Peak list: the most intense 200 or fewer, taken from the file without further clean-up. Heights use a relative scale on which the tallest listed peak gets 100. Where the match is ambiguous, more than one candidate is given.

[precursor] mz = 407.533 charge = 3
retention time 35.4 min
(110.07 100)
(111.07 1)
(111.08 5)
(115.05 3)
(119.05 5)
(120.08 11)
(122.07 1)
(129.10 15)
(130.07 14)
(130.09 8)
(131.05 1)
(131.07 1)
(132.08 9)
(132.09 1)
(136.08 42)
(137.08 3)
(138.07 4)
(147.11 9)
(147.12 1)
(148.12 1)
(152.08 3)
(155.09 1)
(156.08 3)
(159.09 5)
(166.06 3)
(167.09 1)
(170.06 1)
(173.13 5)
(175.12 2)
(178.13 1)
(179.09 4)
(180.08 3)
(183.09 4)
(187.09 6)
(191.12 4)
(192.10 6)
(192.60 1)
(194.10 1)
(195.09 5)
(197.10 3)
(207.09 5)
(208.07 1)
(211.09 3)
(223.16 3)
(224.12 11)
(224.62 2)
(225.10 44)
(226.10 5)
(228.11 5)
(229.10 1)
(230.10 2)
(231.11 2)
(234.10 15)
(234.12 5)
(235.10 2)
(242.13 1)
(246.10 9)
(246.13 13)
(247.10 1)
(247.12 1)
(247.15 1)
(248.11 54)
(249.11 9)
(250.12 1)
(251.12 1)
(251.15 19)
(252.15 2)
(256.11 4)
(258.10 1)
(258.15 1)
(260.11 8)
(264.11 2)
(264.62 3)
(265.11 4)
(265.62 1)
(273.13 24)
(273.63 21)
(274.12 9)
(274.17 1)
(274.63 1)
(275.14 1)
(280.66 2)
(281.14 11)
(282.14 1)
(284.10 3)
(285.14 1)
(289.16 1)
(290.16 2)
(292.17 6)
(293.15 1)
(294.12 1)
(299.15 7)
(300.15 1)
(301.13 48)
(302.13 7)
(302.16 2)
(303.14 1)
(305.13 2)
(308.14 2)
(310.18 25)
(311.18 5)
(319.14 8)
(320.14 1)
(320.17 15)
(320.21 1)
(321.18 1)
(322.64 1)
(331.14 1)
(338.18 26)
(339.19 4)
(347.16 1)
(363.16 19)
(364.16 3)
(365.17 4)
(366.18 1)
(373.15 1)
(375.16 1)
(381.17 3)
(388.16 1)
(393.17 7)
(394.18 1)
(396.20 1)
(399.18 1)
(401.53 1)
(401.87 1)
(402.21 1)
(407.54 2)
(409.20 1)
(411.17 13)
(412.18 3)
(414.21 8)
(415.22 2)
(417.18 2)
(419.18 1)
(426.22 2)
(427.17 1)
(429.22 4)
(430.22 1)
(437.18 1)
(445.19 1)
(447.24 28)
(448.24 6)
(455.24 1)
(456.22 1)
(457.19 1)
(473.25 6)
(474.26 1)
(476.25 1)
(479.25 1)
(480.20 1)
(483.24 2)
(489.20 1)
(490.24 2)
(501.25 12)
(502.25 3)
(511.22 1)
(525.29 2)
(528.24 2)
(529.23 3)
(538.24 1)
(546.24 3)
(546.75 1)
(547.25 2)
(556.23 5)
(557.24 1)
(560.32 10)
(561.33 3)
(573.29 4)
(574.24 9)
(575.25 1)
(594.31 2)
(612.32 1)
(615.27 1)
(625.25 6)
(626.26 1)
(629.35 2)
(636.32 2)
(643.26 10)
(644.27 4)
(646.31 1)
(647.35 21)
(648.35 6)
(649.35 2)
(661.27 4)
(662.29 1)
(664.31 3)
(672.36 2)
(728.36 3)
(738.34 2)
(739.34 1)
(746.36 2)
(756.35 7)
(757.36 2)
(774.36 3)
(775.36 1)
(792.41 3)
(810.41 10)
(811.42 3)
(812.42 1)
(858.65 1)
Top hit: HSWYSLHYK, probability 99%
PTMs: none | Elemental formula: C59H77N15O14 | Share of listed intensity explained: 60% | Bonds covered: 7 of 8 | Protein: Growth/differentiation factor 9 (GDF9, O60383) | Position in protein: 276-284 | Organism: Homo sapiens | Precursor neutral mass: 1219.577 Da | Stretches of unproven order: H1-S2
Annotated peaks: immonium H 110.07, HY internal 301.13, b2 225.10, immonium Y 136.08, y3 447.24, SLH internal 338.18, y2 310.18, HY-CO internal 273.13, y5 647.35, LH internal 251.15, SLH-H2O internal 320.17, y1-H2O 129.10, b3 411.17, YSLH internal 501.25, y3(2+) 224.12, y6 810.41, b5-H2O 643.26, y4 560.32, y1 147.11, b4 574.24, LHY internal 414.21, y1-NH3 130.09, HY internal+i 302.13, b3-H2O 393.17, b6-H2O 756.35, y2-H2O 292.17, y3+i 448.24, y5+i 648.35, b4-H2O 556.23, immonium W 159.09, b2+i 226.10, y2+i 311.18, b2-H2O 207.09, immonium H+i 111.08, SLH internal+i 339.19, y3-H2O 429.22, b5 661.27, b5-H2O+i 644.27, a4 546.24, y6+i 811.42, b6 774.36, a2 197.10, y6-H2O 792.41, immonium Y+i 137.08, LH-CO internal 223.16, YSLH internal+i 502.25, LH internal+i 252.15, LHY internal+i 415.22, y3(2+)+i 224.62, y5-H2O 629.35, y4(2+) 280.66, y7-NH3(2+) 490.24, precursor(3+) 407.54, a6 746.36, y5+2i 649.35, SLH-H2O internal+i 321.18, b5(2+) 331.14, b4-H2O+i 557.24, precursor-H2O(3+)+i 401.87, SWY internal 437.18, y2-NH3 293.15, y1+i 148.12, precursor-H2O(3+) 401.53, y6+2i 812.42, b6+i 775.36

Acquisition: Source species: Homo sapiens. Precursors were fragmented using HCD.